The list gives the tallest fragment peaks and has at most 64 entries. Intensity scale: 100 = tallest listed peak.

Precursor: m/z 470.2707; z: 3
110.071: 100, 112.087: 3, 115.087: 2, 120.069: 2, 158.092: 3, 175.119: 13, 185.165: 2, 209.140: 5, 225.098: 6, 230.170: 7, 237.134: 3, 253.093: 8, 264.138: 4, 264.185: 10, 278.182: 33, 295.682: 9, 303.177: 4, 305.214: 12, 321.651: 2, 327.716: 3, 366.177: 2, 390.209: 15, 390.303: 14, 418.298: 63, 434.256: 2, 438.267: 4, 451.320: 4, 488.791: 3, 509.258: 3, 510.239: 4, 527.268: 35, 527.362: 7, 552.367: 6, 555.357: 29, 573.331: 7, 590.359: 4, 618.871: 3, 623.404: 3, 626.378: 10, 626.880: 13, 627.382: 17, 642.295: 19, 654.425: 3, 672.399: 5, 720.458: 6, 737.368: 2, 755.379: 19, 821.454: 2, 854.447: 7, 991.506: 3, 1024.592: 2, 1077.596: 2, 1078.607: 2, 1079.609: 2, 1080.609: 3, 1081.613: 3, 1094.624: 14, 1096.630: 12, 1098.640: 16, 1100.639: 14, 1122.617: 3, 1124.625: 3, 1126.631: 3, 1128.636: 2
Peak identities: y1 +R = 175.119, y3 +GA = 303.177, y4 +S = 390.209, y5 +H = 527.268, y5++ = 264.138, y6 +D = 642.295, y6++ = 321.651, y7 +I = 755.379, y8 +V = 854.447, y9 +H = 991.506, b1 +(tmtpro)-I = 418.298, b2 +H = 555.357, b2++ = 278.182, b3 +V = 654.425, b3++ = 327.716, y1-NH3 = 158.092, y5-H2O = 509.258, y5-NH3 = 510.239, y7-H2O = 737.368, a1 = 390.303, a2 = 527.362, int. HV-CO = 209.140, int. HS = 225.098, int. HV = 237.134, int. DH = 253.093, int. IDH = 366.177, imm. H = 110.071, imm. R-NH3 = 112.087, cleaved tag = 305.214
Plausible peptides:
  (tmtpro)-IHVIDHSGAR (0.99)
Mods: a TMTpro tag on the N-terminus
Mass error: -0.3 ppm
Matched intensity: 67%
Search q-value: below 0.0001
Protein: Tubulin-folding cofactor B (TBCB, Q99426)
Protein's organism: Homo sapiens

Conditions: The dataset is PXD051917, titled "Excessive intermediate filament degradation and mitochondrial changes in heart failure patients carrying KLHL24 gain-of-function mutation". Sample from Homo sapiens. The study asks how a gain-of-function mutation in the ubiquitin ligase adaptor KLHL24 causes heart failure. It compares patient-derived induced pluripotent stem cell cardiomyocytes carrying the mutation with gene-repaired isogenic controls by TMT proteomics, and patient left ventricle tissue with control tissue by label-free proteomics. Enzyme: trypsin. These are HCD spectra acquired on Orbitrap Exploris 480.